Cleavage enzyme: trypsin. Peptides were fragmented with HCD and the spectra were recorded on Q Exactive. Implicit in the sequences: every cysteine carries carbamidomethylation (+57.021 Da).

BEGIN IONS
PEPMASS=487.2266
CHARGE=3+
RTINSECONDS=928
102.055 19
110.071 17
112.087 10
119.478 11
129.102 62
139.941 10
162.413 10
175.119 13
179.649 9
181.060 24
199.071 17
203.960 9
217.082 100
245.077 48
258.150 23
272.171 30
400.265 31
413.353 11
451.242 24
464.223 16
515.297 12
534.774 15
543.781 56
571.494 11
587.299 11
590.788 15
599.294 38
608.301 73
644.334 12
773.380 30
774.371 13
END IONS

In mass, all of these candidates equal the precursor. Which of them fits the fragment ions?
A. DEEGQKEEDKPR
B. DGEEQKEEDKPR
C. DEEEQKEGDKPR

A, sequence DEEGQKEEDKPR. Totals of matched b and y ions: 11 for A, 8 for B and 8 for C.

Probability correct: 0.99
Labelled peaks: 217.082 a2+, 608.301 y10++, 543.781 y9++, 245.077 b2+, 599.294 y10-H2O++, 400.265 y3+, 773.380 y6+, 272.171 y2+, 451.242 y7++, 258.150 y4++, 102.055 immonium E, 534.774 y9-H2O++, 175.119 y1+, 515.297 y4+, 644.334 y5+, 112.087 immonium R-NH3